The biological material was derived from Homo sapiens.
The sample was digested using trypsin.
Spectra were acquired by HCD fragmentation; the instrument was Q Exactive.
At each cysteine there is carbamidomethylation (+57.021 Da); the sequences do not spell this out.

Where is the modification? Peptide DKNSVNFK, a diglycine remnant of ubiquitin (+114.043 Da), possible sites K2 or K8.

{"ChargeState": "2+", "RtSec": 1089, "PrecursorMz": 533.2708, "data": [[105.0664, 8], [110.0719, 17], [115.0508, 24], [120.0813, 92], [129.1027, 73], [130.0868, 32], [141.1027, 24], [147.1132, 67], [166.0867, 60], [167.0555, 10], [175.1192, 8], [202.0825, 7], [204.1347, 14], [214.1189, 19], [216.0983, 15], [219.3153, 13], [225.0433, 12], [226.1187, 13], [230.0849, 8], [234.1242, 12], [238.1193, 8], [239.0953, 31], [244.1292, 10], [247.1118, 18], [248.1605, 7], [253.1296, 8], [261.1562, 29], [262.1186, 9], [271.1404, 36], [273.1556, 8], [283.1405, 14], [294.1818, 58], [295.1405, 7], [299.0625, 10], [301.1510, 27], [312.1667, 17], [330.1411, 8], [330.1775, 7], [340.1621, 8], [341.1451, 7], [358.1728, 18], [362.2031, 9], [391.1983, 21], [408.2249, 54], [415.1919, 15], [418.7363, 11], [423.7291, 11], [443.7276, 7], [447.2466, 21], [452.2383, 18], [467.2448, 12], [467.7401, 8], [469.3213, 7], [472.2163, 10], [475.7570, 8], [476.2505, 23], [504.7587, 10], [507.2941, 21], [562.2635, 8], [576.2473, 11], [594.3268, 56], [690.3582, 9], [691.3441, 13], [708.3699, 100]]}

The modification is assigned to K2: DK(+114.04)NSVNFK. A modification at K2 accounts for y1 at 147.1132, y2 at 294.1818 and y5 at 594.3268, whereas one at K8 does not.

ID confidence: high, 99%
Interpreted peaks:
120.0813	immonium F
129.1027	y1-H2O
130.0868	y1-NH3
147.1132	y1
202.0825	NS internal
214.1189	VN internal
234.1242	NF-CO internal
262.1186	NF internal
283.1405	NSV-H2O internal
294.1818	y2
301.1510	NSV internal
330.1775	a2
340.1621	b2-H2O
341.1451	b2-NH3
358.1728	b2
391.1983	y3-NH3
408.2249	y3
415.1919	NSVN internal
467.2448	y7-NH3^2+
472.2163	b3
475.7570	y7^2+
507.2941	y4
594.3268	y5
690.3582	y6-H2O
691.3441	y6-NH3
708.3699	y6